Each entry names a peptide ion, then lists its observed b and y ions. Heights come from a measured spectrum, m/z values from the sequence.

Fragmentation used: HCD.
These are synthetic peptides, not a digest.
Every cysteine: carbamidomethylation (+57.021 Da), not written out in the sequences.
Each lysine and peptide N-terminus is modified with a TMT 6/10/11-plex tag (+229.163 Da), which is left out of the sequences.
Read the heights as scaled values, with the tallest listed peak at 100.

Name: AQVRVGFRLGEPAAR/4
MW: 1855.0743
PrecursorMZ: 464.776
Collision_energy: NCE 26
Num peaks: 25
175.12 23 y1
207.63 24 y4^2
246.16 2 y2
301.21 4 b1
317.19 3 y3
342.72 19 b4^2
381.90 20 b8^3
414.25 75 y4
419.60 3 b9^3
420.77 3 b6^2
429.27 21 b2
438.60 3 b10^3
476.61 3 y13^3
481.62 100 b11^3
494.30 4 b7^2
508.79 4 y9^2
513.97 3 b12^3
528.33 13 b3
537.30 27 y10^2
537.65 27 b13^3
543.29 4 y5
561.33 61 b14^3
586.83 32 y11^2
600.31 7 y6
714.42 5 y13^2

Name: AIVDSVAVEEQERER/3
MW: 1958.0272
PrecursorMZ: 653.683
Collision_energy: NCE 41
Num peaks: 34
175.12 50 y1
230.63 21 y3^2
295.16 2 y4^2
301.21 43 b1
304.16 16 y2
359.19 12 y5^2
414.29 46 b2
423.71 17 y6^2
460.26 9 y3
513.36 30 b3
537.76 7 y8^2
573.28 12 y9^2
589.31 3 y4
622.82 3 y10^2
628.39 97 b4
666.33 43 y11^2
715.42 100 b5
717.36 6 y5
723.84 6 y12^2
773.38 11 y13^2
814.49 29 b6
829.92 8 y14^2
846.41 8 y6
885.52 33 b7
892.97 5 b14^2
975.45 9 y7
984.59 4 b8
1074.52 6 y8
1113.64 2 b9
1145.55 8 y9
1244.62 2 y10
1331.66 3 y11
1446.68 2 y12
1545.75 1 y13

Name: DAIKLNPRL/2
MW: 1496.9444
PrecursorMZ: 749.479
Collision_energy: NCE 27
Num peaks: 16
345.20 10 b1
385.26 11 y3
416.23 4 b2
485.32 2 y6^2
499.30 5 y4
529.32 4 b3
557.36 2 b6^2
577.38 100 y8^2
612.38 3 y5
683.93 25 b8^2
886.58 3 b4
969.64 3 y6
999.66 3 b5
1082.72 3 y7
1113.70 5 b6
1153.76 5 y8

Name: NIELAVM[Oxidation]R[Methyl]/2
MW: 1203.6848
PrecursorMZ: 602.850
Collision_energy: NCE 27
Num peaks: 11
189.13 100 y1
344.21 66 b1
457.30 47 b2
586.34 71 b3
619.36 36 y5
699.42 37 b4
748.40 28 y6
770.46 68 b5
861.49 30 y7
869.53 62 b6
1016.56 39 b7

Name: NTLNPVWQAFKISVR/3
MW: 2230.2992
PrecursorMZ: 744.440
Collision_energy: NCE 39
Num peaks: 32
175.12 33 y1
274.19 3 y2
344.21 18 b1
361.22 10 y3
416.28 3 y5^2
445.26 32 b2
474.30 8 y4
489.82 5 y6^2
525.34 7 y7^2
558.34 29 b3
589.37 6 y8^2
672.39 100 b4
682.41 15 y9^2
731.94 1 y10^2
769.44 6 b5
780.47 18 y11^2
831.56 4 y5
837.49 6 y12^2
868.51 20 b6
879.51 3 b11^2
894.03 3 y13^2
936.05 2 b12^2
944.55 3 y14^2
978.63 7 y6
1029.10 5 b14^2
1049.67 10 y7
1054.59 3 b7
1177.73 11 y8
1182.65 1 b8
1253.68 1 b9
1363.80 12 y9
1559.93 3 y11

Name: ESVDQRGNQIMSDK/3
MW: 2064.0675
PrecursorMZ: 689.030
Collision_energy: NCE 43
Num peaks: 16
246.15 12 y2^2
359.21 44 b1
376.28 100 y1
446.24 33 b2
491.30 12 y2
545.31 27 b3
558.29 4 b8^2
578.33 30 y3
622.32 5 b9^2
660.34 84 b4
703.37 25 y10^2
709.38 29 y4
788.40 13 b5
822.46 12 y5
845.41 5 b13^2
853.94 3 y13^2

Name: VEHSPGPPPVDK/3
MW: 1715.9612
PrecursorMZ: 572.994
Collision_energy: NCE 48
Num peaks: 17
298.17 49 b3^2
329.24 35 b1
341.69 33 b4^2
344.22 13 y4^2
376.28 63 y1
390.22 6 b5^2
392.74 18 y5^2
418.73 8 b6^2
441.27 1 y6^2
458.28 100 b2
491.30 32 y2
590.37 15 y3
595.34 25 b3
682.37 16 b4
687.42 31 y4
784.48 14 y5
836.45 3 b6

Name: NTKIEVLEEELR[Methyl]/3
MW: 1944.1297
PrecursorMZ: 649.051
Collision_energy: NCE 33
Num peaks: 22
189.13 27 y1
302.22 78 y2
344.21 4 b1
401.76 12 b3^2
431.26 10 y3
445.26 3 b2
458.31 15 b4^2
522.83 43 b5^2
560.30 9 y4
572.36 29 b6^2
628.90 28 b7^2
689.35 7 y5
693.42 36 b8^2
750.95 6 y10^2
757.95 36 b9^2
801.47 6 y11^2
802.43 11 y6
822.47 100 b10^2
879.01 14 b11^2
901.50 9 y7
1030.54 8 y8
1143.63 3 y9

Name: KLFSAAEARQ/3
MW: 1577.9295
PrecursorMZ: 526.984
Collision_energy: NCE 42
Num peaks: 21
147.08 37 y1
294.22 69 b1^2
303.18 6 y2
350.76 43 b2^2
374.21 90 y3
424.29 40 b3^2
467.81 72 b4^2
503.26 6 y4
503.33 100 b5^2
538.85 90 b6^2
574.29 12 y5
587.43 11 b1
603.37 86 b7^2
638.89 25 b8^2
645.33 15 y6
700.51 3 b2
732.36 27 y7
879.43 16 y8
934.61 2 b4
992.52 14 y9
1005.65 3 b5

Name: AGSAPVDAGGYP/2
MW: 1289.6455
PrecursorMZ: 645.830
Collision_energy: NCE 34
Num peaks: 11
116.07 54 y1
279.13 11 y2
301.21 6 b1
445.26 9 b3
516.30 83 b4
712.42 28 b6
827.45 48 b7
898.48 13 b8
955.50 12 b9
1012.53 100 b10
1175.59 18 b11